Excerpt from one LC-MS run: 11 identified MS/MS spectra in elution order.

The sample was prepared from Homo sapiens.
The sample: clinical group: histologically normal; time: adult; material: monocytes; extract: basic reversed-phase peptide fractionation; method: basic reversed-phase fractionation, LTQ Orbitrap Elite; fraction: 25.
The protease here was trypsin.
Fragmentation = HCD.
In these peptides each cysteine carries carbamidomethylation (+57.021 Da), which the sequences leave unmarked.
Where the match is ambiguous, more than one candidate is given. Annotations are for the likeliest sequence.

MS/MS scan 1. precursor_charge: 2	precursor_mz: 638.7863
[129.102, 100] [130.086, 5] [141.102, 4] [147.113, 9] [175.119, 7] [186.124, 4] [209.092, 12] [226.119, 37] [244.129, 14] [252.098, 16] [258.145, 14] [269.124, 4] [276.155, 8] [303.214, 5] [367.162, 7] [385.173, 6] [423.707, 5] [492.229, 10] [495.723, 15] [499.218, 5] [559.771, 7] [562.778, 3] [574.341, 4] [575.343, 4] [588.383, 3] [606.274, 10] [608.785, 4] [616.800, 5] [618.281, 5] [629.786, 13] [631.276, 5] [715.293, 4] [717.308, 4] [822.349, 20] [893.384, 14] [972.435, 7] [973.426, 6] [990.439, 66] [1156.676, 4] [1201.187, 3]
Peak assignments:
129.102  y1-H2O
130.086  y1-NH3
147.113  y1
258.145  y2-H2O
269.124  b2-H2O
276.155  y2
367.162  b3-NH3
385.173  internal PASE
492.229  y4
495.723  y9++
499.218  internal PASEN
559.771  y10++
606.274  y5
629.786  prec-H2O++
717.308  y6-H2O
822.349  y7
893.384  y8
972.435  y9-H2O
990.439  y9
Peptide call: [Carbamyl]-DKPASENSEEK (prob. 99%)
Monoisotopic mass: 1275.5579 Da; Share of listed intensity explained: 68%; Observed mass: 1275.558 Da

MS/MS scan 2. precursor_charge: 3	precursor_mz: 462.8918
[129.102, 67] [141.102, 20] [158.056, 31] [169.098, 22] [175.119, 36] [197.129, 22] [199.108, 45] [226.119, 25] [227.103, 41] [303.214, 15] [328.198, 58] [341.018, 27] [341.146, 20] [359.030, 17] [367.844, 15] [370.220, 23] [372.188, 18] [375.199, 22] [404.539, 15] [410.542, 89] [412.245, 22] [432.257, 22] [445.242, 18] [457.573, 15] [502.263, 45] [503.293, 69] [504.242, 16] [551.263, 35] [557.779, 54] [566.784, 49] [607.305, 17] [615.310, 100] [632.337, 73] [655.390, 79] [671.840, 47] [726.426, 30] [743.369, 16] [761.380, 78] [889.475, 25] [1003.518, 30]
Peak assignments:
129.102  y1-H2O
158.056  b1
199.108  internal PE-CO
227.103  internal PE
303.214  y2
341.146  internal PEN
372.188  y6-H2O++
410.542  y10+++
432.257  y3
445.242  y7++
502.263  y8++
503.293  y4
557.779  y9-H2O++
566.784  y9++
615.310  y10++
632.337  y5
743.369  y6-H2O
761.380  y6
889.475  y7
1003.518  y8
Peptide call: [Carbamyl]-NPENKEEAERK (prob. 99%)
Monoisotopic mass: 1385.6535 Da; Share of listed intensity explained: 62%; Observed mass: 1385.654 Da

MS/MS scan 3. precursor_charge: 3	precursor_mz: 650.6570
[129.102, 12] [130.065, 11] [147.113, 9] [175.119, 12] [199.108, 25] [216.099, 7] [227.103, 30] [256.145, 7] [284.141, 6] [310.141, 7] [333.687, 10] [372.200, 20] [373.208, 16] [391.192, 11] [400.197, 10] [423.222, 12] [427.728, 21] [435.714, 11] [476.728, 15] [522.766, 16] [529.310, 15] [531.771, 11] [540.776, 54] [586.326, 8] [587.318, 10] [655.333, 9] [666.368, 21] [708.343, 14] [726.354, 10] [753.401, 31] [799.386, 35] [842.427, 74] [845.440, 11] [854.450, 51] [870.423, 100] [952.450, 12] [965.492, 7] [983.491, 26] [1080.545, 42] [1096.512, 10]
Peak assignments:
129.102  y1-H2O
147.113  y1
199.108  internal PE-CO
216.099  b2
227.103  internal PE
256.145  internal PW-CO
284.141  internal PW
333.687  y5++
372.200  b3
373.208  y3
391.192  b7-H2O++
400.197  b7++
427.728  y7++
435.714  b8++
529.310  y4
531.771  y9-H2O++
540.776  y9++
655.333  b5
666.368  y5
708.343  internal PETSHR
753.401  y6
799.386  b7
842.427  a8
854.450  y7
870.423  b8
983.491  y8
1080.545  y9
1096.512  b10
Peptide call: SQRPWSGAPETSHRPEK (prob. 99%)
Monoisotopic mass: 1948.9504 Da; Share of listed intensity explained: 84%; Observed mass: 1948.949 Da

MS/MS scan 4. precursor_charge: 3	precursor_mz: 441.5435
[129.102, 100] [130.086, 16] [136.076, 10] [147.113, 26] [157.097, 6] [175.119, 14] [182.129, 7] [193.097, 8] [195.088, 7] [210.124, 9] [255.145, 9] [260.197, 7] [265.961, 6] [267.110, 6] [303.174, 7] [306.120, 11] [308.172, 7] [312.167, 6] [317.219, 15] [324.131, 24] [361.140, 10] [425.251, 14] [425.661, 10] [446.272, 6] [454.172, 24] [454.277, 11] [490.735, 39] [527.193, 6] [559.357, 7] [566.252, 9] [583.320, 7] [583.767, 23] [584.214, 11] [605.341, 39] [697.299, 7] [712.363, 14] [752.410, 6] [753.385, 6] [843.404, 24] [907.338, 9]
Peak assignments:
129.102  a1
130.086  y1-NH3
147.113  y1
157.097  b1
195.088  internal HG
260.197  y2
267.110  internal EH
306.120  internal GEH-H2O
308.172  internal HGI
317.219  y3
324.131  internal GEH
454.277  y4
490.735  y8++
527.193  internal EHME
583.320  y5
583.767  y10++
712.363  y6
843.404  y7
Peptide call: [Carbamyl]-IGEHMEEHGIK (prob. 99%)
Monoisotopic mass: 1321.6085 Da; Share of listed intensity explained: 60%; Observed mass: 1321.609 Da

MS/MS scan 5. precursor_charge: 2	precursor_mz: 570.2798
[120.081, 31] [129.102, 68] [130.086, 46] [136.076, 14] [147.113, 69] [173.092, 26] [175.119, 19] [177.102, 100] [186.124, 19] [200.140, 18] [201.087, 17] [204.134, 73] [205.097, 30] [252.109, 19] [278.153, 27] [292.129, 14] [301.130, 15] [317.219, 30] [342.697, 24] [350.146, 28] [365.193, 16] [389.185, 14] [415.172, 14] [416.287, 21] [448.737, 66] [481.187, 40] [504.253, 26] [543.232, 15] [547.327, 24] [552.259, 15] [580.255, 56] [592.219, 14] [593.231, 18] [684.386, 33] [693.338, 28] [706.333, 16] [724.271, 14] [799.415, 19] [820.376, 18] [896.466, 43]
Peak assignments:
129.102  y1-H2O
130.086  y1-NH3
147.113  y1
186.124  y2-H2O
204.134  y2
317.219  y3
342.697  y6++
350.146  internal PDH
416.287  y4
448.737  y8++
481.187  internal PDHM
504.253  y9-H2O++
547.327  y5
580.255  internal PDHMV
593.231  b5
684.386  y6
693.338  internal PDHMVL
724.271  b6
799.415  y7
896.466  y8
Peptide call: [Carbamyl]-AEPDHMVLGK (prob. 99%)
Monoisotopic mass: 1138.5441 Da; Share of listed intensity explained: 62%; Observed mass: 1138.545 Da

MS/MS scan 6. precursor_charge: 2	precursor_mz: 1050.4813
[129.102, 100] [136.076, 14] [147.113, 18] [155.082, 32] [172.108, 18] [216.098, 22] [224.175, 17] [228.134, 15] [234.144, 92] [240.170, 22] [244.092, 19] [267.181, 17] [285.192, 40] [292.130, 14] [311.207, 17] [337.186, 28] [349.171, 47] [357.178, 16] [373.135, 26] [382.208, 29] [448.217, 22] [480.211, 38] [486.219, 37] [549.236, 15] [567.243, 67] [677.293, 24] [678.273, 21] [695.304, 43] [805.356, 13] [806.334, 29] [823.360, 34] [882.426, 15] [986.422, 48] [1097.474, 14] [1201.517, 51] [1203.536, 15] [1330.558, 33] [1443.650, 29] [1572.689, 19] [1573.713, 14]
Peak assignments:
129.102  y1-H2O
136.076  imm(Y)
147.113  y1
172.108  b1
216.098  internal SQ
228.134  internal IN
234.144  y2
244.092  internal NE
267.181  b2-H2O
285.192  b2
292.130  internal QY
349.171  y3
357.178  internal INE
373.135  internal NEE
382.208  b3-NH3
480.211  y4
486.219  internal INEE
549.236  y5-H2O
567.243  y5
677.293  y6-H2O
678.273  y6-NH3
695.304  y6
805.356  y7-H2O
806.334  y7-NH3
823.360  y7
882.426  b7-NH3
986.422  y8
1201.517  y10
1330.558  y11
1443.650  y12
1572.689  y13
Peptide call: [Carbamyl]-KINEELESQYQQSMDSK (prob. 99%)
Monoisotopic mass: 2098.9477 Da; Share of listed intensity explained: 85%; Observed mass: 2098.948 Da

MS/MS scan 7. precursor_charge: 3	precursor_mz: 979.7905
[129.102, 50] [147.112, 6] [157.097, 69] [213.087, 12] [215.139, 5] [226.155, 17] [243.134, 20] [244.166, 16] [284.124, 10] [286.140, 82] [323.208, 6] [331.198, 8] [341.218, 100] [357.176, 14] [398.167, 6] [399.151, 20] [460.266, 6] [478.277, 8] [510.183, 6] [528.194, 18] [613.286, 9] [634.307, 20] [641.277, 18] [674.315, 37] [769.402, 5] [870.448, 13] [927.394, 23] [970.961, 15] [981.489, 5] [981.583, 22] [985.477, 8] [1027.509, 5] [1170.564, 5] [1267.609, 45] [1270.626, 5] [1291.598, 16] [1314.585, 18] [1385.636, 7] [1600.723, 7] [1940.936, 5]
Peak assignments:
129.102  a1
147.112  y1
157.097  b1
213.087  internal PD
215.139  internal EL-CO
226.155  y2-H2O
243.134  internal EL
244.166  y2
284.124  internal APD
286.140  b2
323.208  y3-H2O
341.218  y3
357.176  b3
398.167  internal DPGQ
399.151  internal PDAD
460.266  y4-H2O
478.277  y4
528.194  internal PDADE
634.307  y11++
641.277  internal PDADEL
674.315  internal PKGEFD
769.402  y6
870.448  y7
970.961  y17++
985.477  y8
1027.509  y18++
1170.564  y10
1267.609  y11
Peptide call: [Carbamyl]-LEAPDADELPKGEFDPGQDTYQHPPK (prob. 99%)
Monoisotopic mass: 2936.3464 Da; Share of listed intensity explained: 83%; Observed mass: 2936.350 Da

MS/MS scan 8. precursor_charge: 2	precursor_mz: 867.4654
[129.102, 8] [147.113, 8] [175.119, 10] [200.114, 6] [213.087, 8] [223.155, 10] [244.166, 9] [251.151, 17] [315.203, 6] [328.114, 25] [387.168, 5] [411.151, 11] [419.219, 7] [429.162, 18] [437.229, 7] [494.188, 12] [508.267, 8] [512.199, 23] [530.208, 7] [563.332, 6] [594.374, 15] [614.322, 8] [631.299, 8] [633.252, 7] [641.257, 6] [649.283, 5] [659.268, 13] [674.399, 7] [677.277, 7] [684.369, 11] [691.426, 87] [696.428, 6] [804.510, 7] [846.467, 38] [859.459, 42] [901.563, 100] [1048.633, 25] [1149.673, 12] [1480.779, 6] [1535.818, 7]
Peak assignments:
129.102  a1
147.113  y1
213.087  internal PD
244.166  y2
328.114  internal PDD
429.162  internal PDDT
530.208  internal PDDTT
594.374  y5
674.399  y6-NH3
677.277  internal PDDTTF
691.426  y6
804.510  y7
901.563  y8
1048.633  y9
1149.673  y10
1480.779  y13
Peptide call: [Carbamyl]-LPDDTTFPLPPPRPK (prob. 99%)
Monoisotopic mass: 1732.9148 Da; Share of listed intensity explained: 55%; Observed mass: 1732.916 Da

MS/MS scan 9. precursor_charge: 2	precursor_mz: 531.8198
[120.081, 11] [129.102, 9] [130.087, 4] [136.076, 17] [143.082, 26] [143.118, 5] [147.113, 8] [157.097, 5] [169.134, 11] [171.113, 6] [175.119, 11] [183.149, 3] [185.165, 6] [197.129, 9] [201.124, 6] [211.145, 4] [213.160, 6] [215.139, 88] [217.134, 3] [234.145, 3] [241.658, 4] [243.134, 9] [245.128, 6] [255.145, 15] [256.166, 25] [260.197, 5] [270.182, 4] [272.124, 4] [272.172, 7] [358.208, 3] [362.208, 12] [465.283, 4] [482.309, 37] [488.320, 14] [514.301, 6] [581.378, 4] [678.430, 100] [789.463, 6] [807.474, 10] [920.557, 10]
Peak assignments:
143.082  b1
169.134  internal PV-CO
175.119  y1
183.149  internal PL-CO
197.129  internal PV
211.145  internal PL
215.139  internal LE-CO
241.658  y4++
243.134  internal LE
255.145  y2-NH3
256.166  b2
272.172  y2
465.283  y4-NH3
482.309  y4
581.378  y5
678.430  y6
789.463  y7-H2O
807.474  y7
920.557  y8
Peptide call: [Carbamyl]-VLEPVPLPR (prob. 99%)
Monoisotopic mass: 1061.6233 Da; Share of listed intensity explained: 73%; Observed mass: 1061.625 Da

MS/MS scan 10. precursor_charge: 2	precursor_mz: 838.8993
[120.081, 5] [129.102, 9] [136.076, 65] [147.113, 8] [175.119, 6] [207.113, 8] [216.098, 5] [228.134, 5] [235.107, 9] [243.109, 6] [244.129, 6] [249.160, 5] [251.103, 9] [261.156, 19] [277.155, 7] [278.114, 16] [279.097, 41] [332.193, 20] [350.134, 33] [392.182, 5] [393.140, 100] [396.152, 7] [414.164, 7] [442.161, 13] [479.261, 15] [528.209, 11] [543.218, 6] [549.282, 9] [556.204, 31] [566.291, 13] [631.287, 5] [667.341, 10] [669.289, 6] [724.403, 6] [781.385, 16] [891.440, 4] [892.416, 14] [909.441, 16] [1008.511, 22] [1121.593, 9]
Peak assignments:
120.081  imm(F)
129.102  y1-H2O
136.076  imm(Y)
147.113  y1
207.113  internal SF-CO
216.098  internal NT
228.134  internal VQ
235.107  internal SF
243.109  internal QN
244.129  y2-NH3
249.160  internal YL-CO
251.103  internal YD-CO
261.156  y2
277.155  internal YL
278.114  b2
279.097  internal YD
332.193  y3
392.182  internal DYL
393.140  b3
442.161  internal YDY
479.261  y4
528.209  a4
556.204  b4
566.291  y5
667.341  y6
669.289  b5
781.385  y7
891.440  y8-H2O
892.416  y8-NH3
909.441  y8
1008.511  y9
1121.593  y10
Peptide call: [Carbamyl]-AYDYLVQNTSFANK (prob. 99%)
Monoisotopic mass: 1675.7842 Da; Share of listed intensity explained: 87%; Observed mass: 1675.784 Da

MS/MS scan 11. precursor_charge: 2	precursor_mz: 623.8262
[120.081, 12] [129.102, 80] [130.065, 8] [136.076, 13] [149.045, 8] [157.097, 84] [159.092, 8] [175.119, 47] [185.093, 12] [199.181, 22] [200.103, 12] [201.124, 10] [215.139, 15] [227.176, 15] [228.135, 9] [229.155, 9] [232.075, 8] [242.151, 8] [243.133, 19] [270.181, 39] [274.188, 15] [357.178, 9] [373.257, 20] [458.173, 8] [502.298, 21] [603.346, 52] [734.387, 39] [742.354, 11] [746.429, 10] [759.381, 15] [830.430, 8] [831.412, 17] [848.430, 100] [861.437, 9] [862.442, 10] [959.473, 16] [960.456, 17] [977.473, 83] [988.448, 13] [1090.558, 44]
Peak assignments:
129.102  a1
157.097  b1
175.119  y1
215.139  internal LE-CO
243.133  internal LE
270.181  b2
274.188  y2
357.178  internal LEN
373.257  y3
502.298  y4
603.346  y5
734.387  y6
848.430  y7
977.473  y8
1090.558  y9
Peptide call: [Carbamyl]-LLENMTEVVR (prob. 99%)
Monoisotopic mass: 1245.6387 Da; Share of listed intensity explained: 70%; Observed mass: 1245.638 Da